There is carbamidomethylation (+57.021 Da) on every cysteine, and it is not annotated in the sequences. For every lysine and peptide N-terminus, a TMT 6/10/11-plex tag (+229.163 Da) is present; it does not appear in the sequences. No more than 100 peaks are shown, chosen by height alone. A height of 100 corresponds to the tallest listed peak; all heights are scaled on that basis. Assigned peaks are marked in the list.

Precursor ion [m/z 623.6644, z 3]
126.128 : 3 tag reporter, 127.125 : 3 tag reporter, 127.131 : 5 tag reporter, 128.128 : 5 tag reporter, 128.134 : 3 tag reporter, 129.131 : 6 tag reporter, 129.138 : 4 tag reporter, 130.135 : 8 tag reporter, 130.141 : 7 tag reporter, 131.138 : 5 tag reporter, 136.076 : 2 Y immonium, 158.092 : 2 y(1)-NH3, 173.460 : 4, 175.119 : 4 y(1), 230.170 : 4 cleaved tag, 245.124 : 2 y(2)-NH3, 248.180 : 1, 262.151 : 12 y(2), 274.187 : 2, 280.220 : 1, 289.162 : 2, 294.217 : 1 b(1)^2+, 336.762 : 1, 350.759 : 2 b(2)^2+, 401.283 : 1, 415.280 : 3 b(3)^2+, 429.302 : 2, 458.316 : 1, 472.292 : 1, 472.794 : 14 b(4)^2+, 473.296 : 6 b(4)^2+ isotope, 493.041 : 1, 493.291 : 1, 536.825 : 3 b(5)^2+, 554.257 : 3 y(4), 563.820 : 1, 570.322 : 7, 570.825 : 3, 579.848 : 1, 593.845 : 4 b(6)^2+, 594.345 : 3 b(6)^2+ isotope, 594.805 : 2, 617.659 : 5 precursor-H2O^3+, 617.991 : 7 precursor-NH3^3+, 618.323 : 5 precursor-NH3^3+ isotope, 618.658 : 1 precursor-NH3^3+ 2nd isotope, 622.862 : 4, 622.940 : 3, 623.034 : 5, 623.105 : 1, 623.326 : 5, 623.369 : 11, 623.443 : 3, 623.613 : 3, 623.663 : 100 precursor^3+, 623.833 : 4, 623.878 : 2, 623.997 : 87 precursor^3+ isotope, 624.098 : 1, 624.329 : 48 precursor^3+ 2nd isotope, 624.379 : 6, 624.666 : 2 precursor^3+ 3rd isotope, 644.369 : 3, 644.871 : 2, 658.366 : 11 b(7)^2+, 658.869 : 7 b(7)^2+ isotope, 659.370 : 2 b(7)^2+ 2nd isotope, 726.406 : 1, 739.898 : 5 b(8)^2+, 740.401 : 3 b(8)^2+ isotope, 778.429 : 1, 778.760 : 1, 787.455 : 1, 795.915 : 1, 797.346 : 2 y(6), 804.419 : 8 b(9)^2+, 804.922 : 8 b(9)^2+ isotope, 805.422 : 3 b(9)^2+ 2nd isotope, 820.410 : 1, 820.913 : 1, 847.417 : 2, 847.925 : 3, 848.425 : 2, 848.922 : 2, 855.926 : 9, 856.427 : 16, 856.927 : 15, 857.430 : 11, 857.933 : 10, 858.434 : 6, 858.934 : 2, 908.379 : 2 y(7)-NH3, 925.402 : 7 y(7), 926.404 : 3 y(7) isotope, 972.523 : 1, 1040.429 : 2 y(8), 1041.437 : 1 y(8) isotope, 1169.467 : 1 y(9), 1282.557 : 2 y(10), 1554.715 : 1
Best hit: KLEDQNEYESR, 99%
Modified residues: only the fixed ones
Elemental formula: C74[13C]8H131N19[15N]2O28
Intensity explained: 71%
Cleavages seen: 10 of 10
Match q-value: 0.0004
From protein: Oxysterol-binding protein-related protein 9 (OSBPL9, Q96SU4)
Species: Homo sapiens
Neutral mass: 1867.971 Da

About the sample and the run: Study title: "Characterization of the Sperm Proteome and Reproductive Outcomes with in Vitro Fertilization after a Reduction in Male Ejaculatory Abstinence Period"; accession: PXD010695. The specimen is from Homo sapiens. The study asks why semen from a short ejaculatory abstinence gives better sperm quality and IVF outcomes. Normal men gave a semen sample after 3–7 days of abstinence and a second one after 1–3 hours, and sperm proteomes and protein lysine modifications were compared between the two abstinence periods. Experimental condition: material: sperm from semen; clinical group: normal. The digesting enzyme was trypsin. Data were collected with HCD fragmentation on Orbitrap Fusion.